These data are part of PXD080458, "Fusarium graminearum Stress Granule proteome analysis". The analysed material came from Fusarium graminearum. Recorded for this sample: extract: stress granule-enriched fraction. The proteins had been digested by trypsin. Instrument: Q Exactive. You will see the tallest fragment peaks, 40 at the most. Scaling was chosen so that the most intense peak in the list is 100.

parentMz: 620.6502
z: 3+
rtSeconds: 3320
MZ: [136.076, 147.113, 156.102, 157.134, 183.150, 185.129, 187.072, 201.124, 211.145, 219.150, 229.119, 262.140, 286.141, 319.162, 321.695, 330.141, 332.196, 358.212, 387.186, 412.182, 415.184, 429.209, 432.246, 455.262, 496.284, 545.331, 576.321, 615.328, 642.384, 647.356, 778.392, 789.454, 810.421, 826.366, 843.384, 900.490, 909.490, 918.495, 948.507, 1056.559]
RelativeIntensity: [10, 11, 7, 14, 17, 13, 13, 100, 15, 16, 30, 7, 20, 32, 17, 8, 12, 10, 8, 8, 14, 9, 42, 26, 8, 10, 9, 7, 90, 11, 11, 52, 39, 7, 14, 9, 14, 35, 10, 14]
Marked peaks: 201.124 is a2 | 642.384 is y6 | 789.454 is y7 | 432.246 is y4 | 918.495 is y8 | 319.162 is y3 | 229.119 is b2 | 286.141 is b3 | 321.695 is y6++ | 183.150 is PI-CO internal | 211.145 is PI internal | 415.184 is b4 | 843.384 is b9 | 187.072 is GE internal | 147.113 is y1 | 545.331 is y5 | 900.490 is y8-H2O | 330.141 is TGGN internal | 387.186 is a4 | 826.366 is b9-NH3 | 262.140 is y2
Suggested sequence: DIGEVTGGNVEFPIIGDK 99%
Modified residues: none
Theoretical neutral mass: 1858.9313 Da
Precursor mass error: -1.3 ppm
Backbone bonds with an ion: 12 of 17
Protein match: Thioredoxin domain-containing protein (FUG_LOCUS343290, A0A4E9EDH4)
Order not shown by the fragments: D1-I2, V5-N9
Apparently also in the isolation window: RLDMVYLGAAVLTPPGGK (3+), giving 358.212 is y4 | 455.262 is y5 | 615.328 is b5 | 778.392 is b6